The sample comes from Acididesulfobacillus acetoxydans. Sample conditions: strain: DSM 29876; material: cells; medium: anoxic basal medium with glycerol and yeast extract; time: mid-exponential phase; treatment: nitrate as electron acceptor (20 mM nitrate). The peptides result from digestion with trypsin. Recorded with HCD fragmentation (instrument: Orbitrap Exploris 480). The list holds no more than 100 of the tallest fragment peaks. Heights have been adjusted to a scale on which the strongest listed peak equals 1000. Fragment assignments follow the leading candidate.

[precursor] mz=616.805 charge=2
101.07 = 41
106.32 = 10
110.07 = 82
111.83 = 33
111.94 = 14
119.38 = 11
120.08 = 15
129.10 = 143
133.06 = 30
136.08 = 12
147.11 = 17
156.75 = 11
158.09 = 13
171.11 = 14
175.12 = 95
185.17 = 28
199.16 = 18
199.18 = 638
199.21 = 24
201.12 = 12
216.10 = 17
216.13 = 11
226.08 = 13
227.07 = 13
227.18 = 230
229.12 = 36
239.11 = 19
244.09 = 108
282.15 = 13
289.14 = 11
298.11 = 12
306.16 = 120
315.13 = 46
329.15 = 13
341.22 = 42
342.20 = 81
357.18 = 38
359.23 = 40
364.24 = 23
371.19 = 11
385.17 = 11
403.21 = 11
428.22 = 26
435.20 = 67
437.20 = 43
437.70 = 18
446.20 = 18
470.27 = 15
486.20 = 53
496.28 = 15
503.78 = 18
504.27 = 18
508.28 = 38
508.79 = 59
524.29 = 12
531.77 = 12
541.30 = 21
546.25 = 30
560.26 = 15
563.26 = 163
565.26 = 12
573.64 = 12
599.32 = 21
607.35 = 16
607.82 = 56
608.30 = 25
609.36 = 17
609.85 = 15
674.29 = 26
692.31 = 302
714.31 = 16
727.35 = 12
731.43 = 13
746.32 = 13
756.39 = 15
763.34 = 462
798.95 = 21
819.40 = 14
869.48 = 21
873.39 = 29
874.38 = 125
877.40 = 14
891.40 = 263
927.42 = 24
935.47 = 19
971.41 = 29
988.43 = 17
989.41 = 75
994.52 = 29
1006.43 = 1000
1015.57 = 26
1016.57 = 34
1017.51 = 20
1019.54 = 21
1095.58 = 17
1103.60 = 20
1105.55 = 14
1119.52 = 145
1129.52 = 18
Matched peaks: y1 at 175.12; y2 at 306.16; y3 at 435.20; y4 at 563.26; y5 at 692.31; y6 at 763.34; y7 at 891.40; y7^2 at 446.20; y8 at 1006.43; y9 at 1119.52; y9^2 at 560.26; b2 at 227.18; b3 at 342.20; b4 at 470.27; b5 at 541.30; y1-17 at 158.09; y2-17 at 289.14; y5-18 at 674.29; y6-17 at 746.32; y7-18 at 873.39; y7-17 at 874.38; y7-18^2 at 437.20; y8-18 at 988.43; y8-17 at 989.41; a2 at 199.18; parent-17^2 at 608.30; internal-LD-28 at 201.12; internal-DQ-28 at 216.10; internal-LD at 229.12; internal-DQ at 244.09; internal-DQA at 315.13; internal-QAE at 329.15; internal-LDQ at 357.18; internal-LDQA at 428.22; imm. Q at 101.07
First choice: LLDQAEQEMR
Certainty: firm
PTMs: none | Elemental formula: C50H85N15O19S | Backbone bonds with an ion: 9 of 9 | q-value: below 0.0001 | Protein match: Exodeoxyribonuclease 7 small subunit (xseB, A0A8S0XYB1) | Protein positions: 76-85 | Organism: Acididesulfobacillus acetoxydans | Order not fixed by the main ion series: none